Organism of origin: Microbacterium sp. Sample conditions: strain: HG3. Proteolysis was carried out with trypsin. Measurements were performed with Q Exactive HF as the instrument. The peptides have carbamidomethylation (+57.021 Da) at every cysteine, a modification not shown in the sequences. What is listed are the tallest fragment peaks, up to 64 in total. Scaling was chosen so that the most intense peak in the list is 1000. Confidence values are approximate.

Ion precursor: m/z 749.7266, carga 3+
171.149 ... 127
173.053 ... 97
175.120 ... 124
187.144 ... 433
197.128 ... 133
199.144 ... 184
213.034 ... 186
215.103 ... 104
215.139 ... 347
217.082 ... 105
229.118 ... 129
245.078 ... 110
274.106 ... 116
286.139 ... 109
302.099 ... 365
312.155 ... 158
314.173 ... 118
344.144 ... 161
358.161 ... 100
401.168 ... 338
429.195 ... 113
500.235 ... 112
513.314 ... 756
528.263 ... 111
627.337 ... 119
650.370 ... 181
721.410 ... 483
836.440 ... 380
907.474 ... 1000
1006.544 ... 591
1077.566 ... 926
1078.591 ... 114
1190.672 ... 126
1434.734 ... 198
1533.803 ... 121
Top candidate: LTDGEVVVDEIAVADAHPLGAR (0.99)
Intensity explained: 81%
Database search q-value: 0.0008
Measured neutral mass: 2246.158 Da
Fragment matches:
mz,ion
907.47,y9
513.31,y5
1006.54,y10
721.41,y7
187.14,a2
836.44,y8
302.10,internal DGE
215.14,b2
401.17,internal DGEV
1434.73,y14
199.14,internal VV
650.37,y6
344.14,internal VDE
312.16,b3-H2O
197.13,b2-H2O
229.12,internal EV
171.15,internal VV-CO
1190.67,y12
175.12,y1
1533.80,y15
314.17,internal VVD
274.11,internal TDG
429.20,internal DEIA
245.08,internal DE
286.14,internal GEV
217.08,internal TD
215.10,internal VD
358.16,internal DEI